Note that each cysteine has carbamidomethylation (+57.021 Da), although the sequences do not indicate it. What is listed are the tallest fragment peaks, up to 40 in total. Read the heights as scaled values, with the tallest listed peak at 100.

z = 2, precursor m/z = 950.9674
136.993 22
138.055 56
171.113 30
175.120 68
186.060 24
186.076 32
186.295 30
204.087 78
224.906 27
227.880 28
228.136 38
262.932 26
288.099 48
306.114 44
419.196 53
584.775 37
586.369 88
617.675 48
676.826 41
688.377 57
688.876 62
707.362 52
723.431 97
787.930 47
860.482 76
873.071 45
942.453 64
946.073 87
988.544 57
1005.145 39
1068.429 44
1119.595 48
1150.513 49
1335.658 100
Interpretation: SSMLFDTMQHHLALNR
ID confidence: high
Formula: C81H129N25O24S2 | Calculated monoisotopic mass: 1899.9084 Da | Mass error: +6.2 ppm | Cleavages seen: 9 of 15 | Taxon: Mus musculus | Observed mass: 1899.920 Da | Residues whose order the peaks leave open: S1-M3, D6-T7, L12-N15
Explained peaks: 175.12 y1; 586.37 y5; 723.43 y6; 860.48 y7; 988.54 y8; 1119.60 y9; 1335.66 y11; 306.11 b3; 419.20 b4; 288.10 b3-18; 942.45 precursor-17(2+); 228.14 int(LN)

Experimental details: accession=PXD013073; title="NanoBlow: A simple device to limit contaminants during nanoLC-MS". This sample is of Mus musculus origin. Sample conditions: material: brain tryptic digest; dose: 100 ng peptide injected. Digestion: trypsin. Spectra were recorded on Q Exactive using HCD fragmentation.